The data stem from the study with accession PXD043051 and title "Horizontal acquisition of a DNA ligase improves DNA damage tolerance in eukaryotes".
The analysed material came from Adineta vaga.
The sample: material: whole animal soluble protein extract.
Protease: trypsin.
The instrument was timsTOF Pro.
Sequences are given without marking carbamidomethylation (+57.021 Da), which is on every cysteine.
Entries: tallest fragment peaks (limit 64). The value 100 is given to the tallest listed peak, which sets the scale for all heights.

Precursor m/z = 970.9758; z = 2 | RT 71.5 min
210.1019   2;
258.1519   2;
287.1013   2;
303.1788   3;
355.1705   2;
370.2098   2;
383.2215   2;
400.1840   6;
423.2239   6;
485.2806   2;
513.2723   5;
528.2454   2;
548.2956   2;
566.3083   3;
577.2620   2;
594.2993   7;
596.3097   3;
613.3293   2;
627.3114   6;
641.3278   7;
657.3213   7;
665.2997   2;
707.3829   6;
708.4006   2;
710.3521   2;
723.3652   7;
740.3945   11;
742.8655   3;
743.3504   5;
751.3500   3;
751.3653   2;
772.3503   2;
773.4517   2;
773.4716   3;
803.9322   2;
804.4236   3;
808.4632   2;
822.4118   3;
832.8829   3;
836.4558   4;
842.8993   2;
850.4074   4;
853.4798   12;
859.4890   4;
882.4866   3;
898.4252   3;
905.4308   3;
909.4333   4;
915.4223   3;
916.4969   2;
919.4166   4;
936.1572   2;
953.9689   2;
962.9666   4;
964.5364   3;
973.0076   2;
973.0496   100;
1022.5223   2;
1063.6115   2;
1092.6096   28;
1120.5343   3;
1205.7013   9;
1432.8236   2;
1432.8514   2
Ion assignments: 423.2239 is y3 +FEK; 657.3213 is y5 +YA; 772.3503 is y6 +D; 919.4166 is y7 +F; 742.8655 is y12^2+; 850.4074 is y14^2+ +QS; 370.2098 is b3 +IQQ; 594.2993 is b5 +SH; 707.3829 is b6 +L; 822.4118 is b7 +D; 909.4333 is b8 +S; 1022.5223 is b9 +I; 905.4308 is y15-H2O^2+; 577.2620 is b5-NH3; 751.3500 is b13-NH3^2+; 566.3083 is a5
First choice: IQQSHLDSIFDYAFEK, near certain, 99%
Mods: none
Chemical formula: C89H129N21O28
Precursor error: +2.8 ppm
Explained intensity: 18%
Backbone bonds with an ion: 11 of 15
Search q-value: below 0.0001